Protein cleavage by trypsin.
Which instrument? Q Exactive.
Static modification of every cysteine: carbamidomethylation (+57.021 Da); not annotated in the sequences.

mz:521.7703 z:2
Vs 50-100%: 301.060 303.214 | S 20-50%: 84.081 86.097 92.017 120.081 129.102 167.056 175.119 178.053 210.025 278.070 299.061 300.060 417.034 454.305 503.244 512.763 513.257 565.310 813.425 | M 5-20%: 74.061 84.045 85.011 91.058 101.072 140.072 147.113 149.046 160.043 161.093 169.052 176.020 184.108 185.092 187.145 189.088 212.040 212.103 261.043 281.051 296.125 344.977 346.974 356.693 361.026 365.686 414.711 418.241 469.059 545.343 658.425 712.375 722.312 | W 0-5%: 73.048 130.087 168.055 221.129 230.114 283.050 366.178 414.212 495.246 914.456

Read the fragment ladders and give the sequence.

Neutral precursor mass: 1041.526 Da, from m/z 521.7703 at charge 2+.

The y series is read from the C-terminus and starts from water plus a proton (19.018):
y1 175.119: +156.101 = R
y2 303.214: +128.095 = K
y3 418.241: +115.027 = D
y4 565.310: +147.069 = F
y5 712.375: +147.065 = F
y6 813.425: +101.050 = T
Remainder from the last y ion to MH+: 229.11 = tentatively Q + T, order unknown

The steps fix <229.11>TFFDKR, where a mass stands for residues that they leave open.

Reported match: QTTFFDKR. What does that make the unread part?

229.11 Da is QT, whose residues add up to 229.106.
Peptide mass: 1041.524 Da (calculated).

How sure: 0.99
Peak identities:
m/z 303.214: y2
m/z 120.081: imm(F)
m/z 513.257: precursor-NH3^2
m/z 175.119: y1
m/z 813.425: y6
m/z 565.310: y4
m/z 512.763: precursor-H2O^2
m/z 84.081: imm(K-NH3)
m/z 212.103: b2-H2O
m/z 712.375: y5
m/z 74.061: imm(T)
m/z 418.241: y3
m/z 722.312: b6-H2O
m/z 101.072: a1
m/z 356.693: y5^2
m/z 84.045: imm(Q-NH3)
m/z 230.114: b2